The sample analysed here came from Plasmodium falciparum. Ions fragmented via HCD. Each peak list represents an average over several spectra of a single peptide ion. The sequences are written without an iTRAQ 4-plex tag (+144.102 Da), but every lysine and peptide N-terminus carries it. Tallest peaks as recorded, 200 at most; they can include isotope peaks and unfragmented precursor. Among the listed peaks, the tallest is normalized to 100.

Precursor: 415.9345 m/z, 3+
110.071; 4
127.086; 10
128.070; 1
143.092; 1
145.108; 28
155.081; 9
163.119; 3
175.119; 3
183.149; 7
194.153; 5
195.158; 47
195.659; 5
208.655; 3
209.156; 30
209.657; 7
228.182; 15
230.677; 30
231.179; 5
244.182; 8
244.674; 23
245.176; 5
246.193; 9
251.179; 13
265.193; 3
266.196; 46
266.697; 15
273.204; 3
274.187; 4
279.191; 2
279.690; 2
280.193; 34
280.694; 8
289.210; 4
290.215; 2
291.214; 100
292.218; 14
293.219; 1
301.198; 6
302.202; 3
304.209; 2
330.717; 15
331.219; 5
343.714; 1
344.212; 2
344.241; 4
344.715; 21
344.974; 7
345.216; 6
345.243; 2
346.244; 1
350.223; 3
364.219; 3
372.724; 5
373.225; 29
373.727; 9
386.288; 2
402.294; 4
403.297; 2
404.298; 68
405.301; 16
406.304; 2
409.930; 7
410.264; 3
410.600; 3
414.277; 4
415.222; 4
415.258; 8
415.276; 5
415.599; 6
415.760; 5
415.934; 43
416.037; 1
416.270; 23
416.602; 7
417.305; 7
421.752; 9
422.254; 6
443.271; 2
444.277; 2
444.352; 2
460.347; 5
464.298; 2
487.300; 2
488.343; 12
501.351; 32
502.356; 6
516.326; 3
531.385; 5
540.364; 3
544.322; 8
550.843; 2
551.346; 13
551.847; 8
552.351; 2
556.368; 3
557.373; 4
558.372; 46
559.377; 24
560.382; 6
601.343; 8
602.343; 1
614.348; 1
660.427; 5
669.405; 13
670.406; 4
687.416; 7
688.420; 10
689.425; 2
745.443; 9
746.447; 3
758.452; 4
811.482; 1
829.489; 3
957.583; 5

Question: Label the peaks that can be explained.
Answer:
y1	291.21
y2	404.30
y3	501.35
y3^2	251.18
y4	558.37
y4^2	279.69
y5	687.42
y5^2	344.21
y6	758.45
y7	829.49
b1^2	209.16
b2	488.34
b2^2	244.67
b3^2	280.19
b4	688.42
b4^2	344.72
b5	745.44
b5^2	373.23
b6^2	421.75
y1-H2O	273.20
y1-NH3	274.19
y2-H2O	386.29
y4-H2O	540.36
y5-H2O	669.41
y7-H2O	811.48
b5-H2O^2	364.22
a2	460.35
a3	531.39
a4	660.43
prec-H2O^3	409.93
prec^3	415.93
internal GP-CO	127.09
internal GP	155.08
intact tag	145.11
b1^2 isotope	209.66
b2^2 isotope	245.18
b3^2 isotope	280.69
y1 isotope	292.22
y1 2nd isotope	293.22
b4^2 isotope	345.22
b5^2 isotope	373.73
y2 isotope	405.30
y2 2nd isotope	406.30
prec-H2O^3 isotope	410.26
prec-H2O^3 2nd isotope	410.60
prec^3 isotope	416.27
prec^3 2nd isotope	416.60
b6^2 isotope	422.25
y3 isotope	502.36
y4 isotope	559.38
y4 2nd isotope	560.38
y5-H2O isotope	670.41
b4 isotope	689.43
b5 isotope	746.45

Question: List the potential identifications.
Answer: KAAEGPLK [confident]

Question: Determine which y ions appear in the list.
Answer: y1, y2, y3, y4, y5, y6 and y7.

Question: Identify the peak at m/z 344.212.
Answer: The annotation at m/z 344.212 is y5^2, which stands for the last 5 residues (EGPLK), charge 2+.